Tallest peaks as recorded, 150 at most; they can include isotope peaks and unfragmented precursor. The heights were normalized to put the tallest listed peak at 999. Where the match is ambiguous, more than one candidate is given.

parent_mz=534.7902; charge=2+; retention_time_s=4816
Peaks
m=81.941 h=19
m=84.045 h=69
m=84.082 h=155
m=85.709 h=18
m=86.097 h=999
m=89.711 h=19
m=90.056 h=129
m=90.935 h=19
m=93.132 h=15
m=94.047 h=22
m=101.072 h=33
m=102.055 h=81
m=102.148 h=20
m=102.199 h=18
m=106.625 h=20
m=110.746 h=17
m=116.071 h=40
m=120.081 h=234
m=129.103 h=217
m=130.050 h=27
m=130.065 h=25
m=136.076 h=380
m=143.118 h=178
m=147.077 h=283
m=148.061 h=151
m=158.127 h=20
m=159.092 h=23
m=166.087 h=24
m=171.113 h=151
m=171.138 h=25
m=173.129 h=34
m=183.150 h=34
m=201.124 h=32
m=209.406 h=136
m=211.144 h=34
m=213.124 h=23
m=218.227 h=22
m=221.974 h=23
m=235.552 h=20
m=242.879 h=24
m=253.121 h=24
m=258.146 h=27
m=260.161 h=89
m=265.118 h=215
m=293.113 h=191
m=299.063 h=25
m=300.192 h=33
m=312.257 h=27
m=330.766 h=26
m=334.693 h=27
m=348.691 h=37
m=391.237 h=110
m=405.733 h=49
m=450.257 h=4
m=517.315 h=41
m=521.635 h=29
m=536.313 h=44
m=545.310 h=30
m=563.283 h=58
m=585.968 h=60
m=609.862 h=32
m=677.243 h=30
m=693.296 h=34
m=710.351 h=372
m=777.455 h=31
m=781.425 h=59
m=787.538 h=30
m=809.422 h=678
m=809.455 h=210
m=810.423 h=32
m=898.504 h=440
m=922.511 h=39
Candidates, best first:
#1 KEYAAFVLGA, 0.99
Chemical formula: C51H77N11O14 | Mass error: +0.7 ppm | Explained intensity: 64% | Bonds covered: 6 of 9 | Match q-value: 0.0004 | Neutral mass: 1067.566 Da
Labelled peaks: y1 (90.056), y2 (147.077), y3 (260.161), b2 (258.146), b5 (563.283), b6 (710.351), b7 (809.422), b8 (922.511), a7 (781.425), int. LG-CO (143.118), int. LG (171.113), int. EY-CO (265.118), int. EY (293.113), Imm-E-H2O (84.045), Imm-K-NH3 (84.082), Imm-L/I (86.097), Imm-E (102.055), Imm-F (120.081), Imm-Y (136.076), b7 iso1 (810.423)

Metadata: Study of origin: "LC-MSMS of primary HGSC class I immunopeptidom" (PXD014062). Sample from Homo sapiens. Sample details: material: ovarian tumor tissue; clinical group: high-grade serous ovarian carcinoma; extract: MHC class I immunoprecipitated peptides (W6/32). No digest: the peptides were measured without adding a protease. Instrument: Q Exactive HF.